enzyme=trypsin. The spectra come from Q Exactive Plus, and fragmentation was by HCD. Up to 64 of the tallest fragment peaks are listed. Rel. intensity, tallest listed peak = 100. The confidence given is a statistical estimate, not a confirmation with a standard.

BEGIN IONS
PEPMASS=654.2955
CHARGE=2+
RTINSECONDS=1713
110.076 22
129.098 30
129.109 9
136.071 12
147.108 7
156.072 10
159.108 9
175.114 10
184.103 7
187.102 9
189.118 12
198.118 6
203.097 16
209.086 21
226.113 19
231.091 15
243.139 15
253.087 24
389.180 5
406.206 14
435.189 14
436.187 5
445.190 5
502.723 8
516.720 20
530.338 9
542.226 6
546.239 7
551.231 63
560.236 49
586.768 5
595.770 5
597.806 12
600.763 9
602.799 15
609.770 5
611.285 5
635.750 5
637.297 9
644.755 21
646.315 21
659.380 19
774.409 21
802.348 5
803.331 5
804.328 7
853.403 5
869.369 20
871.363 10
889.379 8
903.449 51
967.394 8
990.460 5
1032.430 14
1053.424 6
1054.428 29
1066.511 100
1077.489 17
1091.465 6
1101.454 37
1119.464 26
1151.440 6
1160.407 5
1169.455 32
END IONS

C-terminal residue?
Alanine, A.

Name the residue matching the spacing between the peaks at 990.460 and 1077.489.
The observed gap, 87.029, agrees with the residue mass of serine (S), 87.032.

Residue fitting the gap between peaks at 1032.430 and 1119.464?
Gap of 87.034 observed, consistent with residue mass 87.032 for serine (S).

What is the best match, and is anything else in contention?
TESHREEYSVA - confident

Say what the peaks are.
y7+ at 853.403, y8+ +H at 990.460, y9+ +S at 1077.489, b5+ at 611.285, b7+ +EE at 869.369, b7++ at 435.189, b8+ +Y at 1032.430, b8++ at 516.720, b9+ +S at 1119.464, b9++ at 560.236, b10++ +V at 609.770, b9-H2O+ at 1101.454, b9-H2O++ at 551.231, b10-H2O++ at 600.763, a9+ at 1091.465

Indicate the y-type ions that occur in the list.
y7, y8 and y9.

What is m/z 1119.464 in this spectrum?
The ion observed at m/z 1119.464 is b9+. It represents the first 9 residues (TESHREEYS), charge 1+.

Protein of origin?
DamX-related protein (VC_A0573, Q9KM16), residues 31 to 41.

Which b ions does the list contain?
b5, b7, b8, b9 and b10.